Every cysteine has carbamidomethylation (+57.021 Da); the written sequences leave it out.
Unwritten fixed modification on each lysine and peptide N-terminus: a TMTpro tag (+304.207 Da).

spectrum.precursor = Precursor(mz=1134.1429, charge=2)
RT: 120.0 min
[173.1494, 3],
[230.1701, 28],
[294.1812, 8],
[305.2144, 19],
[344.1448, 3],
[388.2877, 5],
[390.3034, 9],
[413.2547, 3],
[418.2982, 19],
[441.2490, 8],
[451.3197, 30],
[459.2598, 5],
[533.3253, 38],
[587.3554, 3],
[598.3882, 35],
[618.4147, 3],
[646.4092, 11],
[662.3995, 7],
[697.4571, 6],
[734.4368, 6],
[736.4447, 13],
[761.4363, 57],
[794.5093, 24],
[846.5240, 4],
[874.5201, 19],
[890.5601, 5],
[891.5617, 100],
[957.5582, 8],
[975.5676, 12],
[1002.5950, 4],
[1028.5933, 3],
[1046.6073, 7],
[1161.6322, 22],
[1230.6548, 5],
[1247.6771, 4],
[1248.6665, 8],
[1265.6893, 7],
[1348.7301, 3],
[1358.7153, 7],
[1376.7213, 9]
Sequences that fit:
#1 LDLDLTADSQPPVFK, 0.99
PTMs: only the fixed ones | Elemental formula: C91[13C]14H169N19[15N]4O31 | Calculated mass: 2266.2706 Da | Cleavages seen: 14 of 14 | From protein: Transcription intermediary factor 1-beta (TRIM28, Q13263) | Position in protein: 493-507 | Organism: Homo sapiens | Neutral mass: 2266.271 Da | Residues whose order the peaks leave open: none
Fragment annotation: 294.1812 internal PPV; 305.2144 cleaved tag; 344.1448 internal DLD; 390.3034 a1; 418.2982 b1; 441.2490 internal PPVF; 451.3197 y1; 533.3253 b2; 598.3882 y2; 618.4147 a3; 646.4092 b3; 697.4571 y3; 761.4363 b4; 794.5093 y4; 846.5240 a5; 874.5201 b5; 891.5617 y5; 957.5582 b6-18; 975.5676 b6; 1002.5950 y6-17; 1028.5933 b7-18; 1046.6073 b7; 1161.6322 b8; 1230.6548 b9-18; 1248.6665 b9; 1348.7301 a10; 1358.7153 b10-18; 1376.7213 b10

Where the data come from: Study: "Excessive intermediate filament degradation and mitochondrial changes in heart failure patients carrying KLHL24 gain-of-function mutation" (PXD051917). Material from Homo sapiens was analysed. The proteins were cleaved with trypsin. Spectra were acquired by HCD fragmentation; the instrument was Orbitrap Exploris 480.